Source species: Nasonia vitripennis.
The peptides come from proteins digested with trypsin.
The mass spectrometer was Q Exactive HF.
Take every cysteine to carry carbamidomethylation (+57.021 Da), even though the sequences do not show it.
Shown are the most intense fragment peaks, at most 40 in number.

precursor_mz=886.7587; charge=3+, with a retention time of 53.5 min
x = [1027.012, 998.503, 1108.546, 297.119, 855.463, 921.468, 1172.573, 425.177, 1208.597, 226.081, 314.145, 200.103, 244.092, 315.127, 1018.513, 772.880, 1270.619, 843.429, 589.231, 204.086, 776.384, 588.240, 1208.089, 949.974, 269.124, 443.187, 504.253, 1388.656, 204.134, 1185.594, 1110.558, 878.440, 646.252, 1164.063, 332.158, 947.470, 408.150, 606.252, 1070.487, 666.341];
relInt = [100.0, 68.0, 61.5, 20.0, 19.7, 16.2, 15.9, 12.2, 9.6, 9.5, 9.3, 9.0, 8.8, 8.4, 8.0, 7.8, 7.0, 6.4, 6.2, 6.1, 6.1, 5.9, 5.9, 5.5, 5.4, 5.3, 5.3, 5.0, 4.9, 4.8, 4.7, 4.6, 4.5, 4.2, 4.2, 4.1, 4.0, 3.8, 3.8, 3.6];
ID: ENAQYGPGPSLRPQSEGSWIQGGSR
Match confidence: probable, 90%
Modifications: none
Chemical formula: C113H172N36O39
Calculated mass: 2657.2582 Da
Precursor error: -1.5 ppm
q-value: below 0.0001
Residues whose order the peaks leave open: E1-N2, P9-L11, P13-E16, G17-I20, Q21-R25
Interpreted peaks:
- y5+, 504.253
- y9+, 947.470
- y13+, 1388.656
- y14++, 772.880
- y17++, 921.468
- y18++, 949.974
- y19++, 998.503
- y20++, 1027.012
- y21++, 1108.546
- y22++, 1172.573
- y23++, 1208.089
- b2+, 244.092
- b3+, 315.127
- b4+, 443.187
- b5+, 606.252
- b12+, 1270.619
- y22-NH3++, 1164.063
- b2-H2O+, 226.081
- b3-H2O+, 297.119
- b4-H2O+, 425.177
- b5-H2O+, 588.240
- b5-NH3+, 589.231
- b6-NH3+, 646.252
- int. AQ, 200.103
- int. NAQ, 314.145
- y23++ isotope, 1208.597